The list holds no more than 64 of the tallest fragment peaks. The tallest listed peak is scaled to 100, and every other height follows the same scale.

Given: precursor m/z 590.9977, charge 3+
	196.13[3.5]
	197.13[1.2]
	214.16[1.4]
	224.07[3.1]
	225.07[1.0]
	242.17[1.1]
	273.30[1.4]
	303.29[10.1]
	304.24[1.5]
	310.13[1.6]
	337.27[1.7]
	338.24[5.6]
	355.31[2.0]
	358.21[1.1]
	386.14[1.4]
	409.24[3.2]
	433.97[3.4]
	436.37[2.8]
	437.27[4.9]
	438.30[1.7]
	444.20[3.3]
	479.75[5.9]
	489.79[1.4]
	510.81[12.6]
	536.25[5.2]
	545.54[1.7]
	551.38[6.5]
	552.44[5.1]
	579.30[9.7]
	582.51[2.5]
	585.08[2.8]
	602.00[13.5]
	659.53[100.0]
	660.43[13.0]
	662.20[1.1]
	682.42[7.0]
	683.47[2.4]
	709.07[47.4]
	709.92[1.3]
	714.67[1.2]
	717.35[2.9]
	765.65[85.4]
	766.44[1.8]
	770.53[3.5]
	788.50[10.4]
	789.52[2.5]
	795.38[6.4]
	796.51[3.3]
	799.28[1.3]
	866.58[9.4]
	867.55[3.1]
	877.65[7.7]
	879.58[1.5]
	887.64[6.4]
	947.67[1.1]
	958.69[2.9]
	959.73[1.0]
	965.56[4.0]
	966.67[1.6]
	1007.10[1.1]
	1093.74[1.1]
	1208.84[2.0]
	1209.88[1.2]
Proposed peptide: QLLVDMIAVQDLEKR
Match probability: 99%
Mods: none; Elemental formula: C77H135N21O24S; Bonds covered: 9 of 14; Source protein: 3-hexulose-6-phosphate synthase (SAV0570, Q99W39); Protein's organism: Staphylococcus aureus; Order taken from the database: Q1-L2, Q10-E13, K14-R15
Peak assignments:
y2	303.29
y6	788.50
y7	887.64
y7(2+)	444.20
y8	958.69
y8(2+)	479.75
y9(2+)	536.25
y10(2+)	602.00
y11(2+)	659.53
y12(2+)	709.07
y13(2+)	765.65
y13(3+)	510.81
y6-H2O	770.53
b2-H2O	224.07
b3-NH3	338.24
b4-H2O	436.37
b4-NH3	437.27
b5-H2O	551.38
b6-H2O	682.42
b8-H2O	866.58
b9-H2O	965.56
parent-H2O(3+)	585.08
b4-NH3 iso1	438.30
y6 iso1	789.52
y8 iso1	959.73
b9-H2O iso1	966.67

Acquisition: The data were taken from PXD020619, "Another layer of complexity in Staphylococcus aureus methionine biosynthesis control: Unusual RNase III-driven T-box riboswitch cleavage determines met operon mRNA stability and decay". Origin (species): Staphylococcus aureus subsp. aureus str. Newman. Recorded for this sample: strain: Newman; material: cells; medium: chemically defined medium without methionine; treatment: methionine addition after methionine deprivation; dose: 10 mM methionine. Proteins were proteolysed with trypsin. MS2 resolution: low (0.5 m/z tolerance).